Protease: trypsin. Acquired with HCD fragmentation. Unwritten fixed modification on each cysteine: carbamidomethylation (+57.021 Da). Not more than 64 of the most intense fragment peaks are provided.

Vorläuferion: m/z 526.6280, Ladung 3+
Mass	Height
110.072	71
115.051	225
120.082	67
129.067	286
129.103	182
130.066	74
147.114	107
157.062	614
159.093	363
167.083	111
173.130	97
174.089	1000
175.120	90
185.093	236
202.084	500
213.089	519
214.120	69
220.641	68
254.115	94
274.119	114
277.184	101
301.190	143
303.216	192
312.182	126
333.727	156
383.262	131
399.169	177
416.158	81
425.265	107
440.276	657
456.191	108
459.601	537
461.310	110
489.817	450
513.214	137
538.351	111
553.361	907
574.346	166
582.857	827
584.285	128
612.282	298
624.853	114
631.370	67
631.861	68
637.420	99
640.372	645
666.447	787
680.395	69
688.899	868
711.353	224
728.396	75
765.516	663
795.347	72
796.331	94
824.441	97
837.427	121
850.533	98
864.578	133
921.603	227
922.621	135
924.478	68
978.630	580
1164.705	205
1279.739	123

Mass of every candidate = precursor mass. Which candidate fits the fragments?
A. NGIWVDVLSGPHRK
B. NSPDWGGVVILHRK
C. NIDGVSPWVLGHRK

Answer: B
Matched b and y ions: 4 for A, 21 for B and 4 for C.

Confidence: almost certain
Fragment assignments: 110.072 [immonium H], 115.051 [int(GG)], 129.103 [y_1-H2O], 147.114 [y_1], 159.093 [immonium W], 167.083 [int(SP-H2O)], 174.089 [a_2], 185.093 [int(SP)], 202.084 [b_2], 213.089 [int(PD)], 214.120 [int(GGV)], 220.641 [y_3++], 277.184 [y_4++], 303.216 [y_2], 333.727 [y_5++], 383.262 [y_6++], 399.169 [int(PDW)], 416.158 [int(DWGG)], 440.276 [y_3], 456.191 [int(PDWG)], 459.601 [y_12+++], 461.310 [y_8++], 489.817 [y_9++], 513.214 [int(PDWGG)], 553.361 [y_4], 574.346 [y_10-NH3++], 582.857 [y_10++], 612.282 [int(PDWGGV)], 631.370 [y_11-H2O++], 631.861 [y_11-NH3++], 640.372 [y_11++], 666.447 [y_5], 688.899 [y_12++], 765.516 [y_6], 795.347 [b_8-H2O], 796.331 [b_8-NH3], 864.578 [y_7], 921.603 [y_8], 978.630 [y_9], 1164.705 [y_10], 1279.739 [y_11]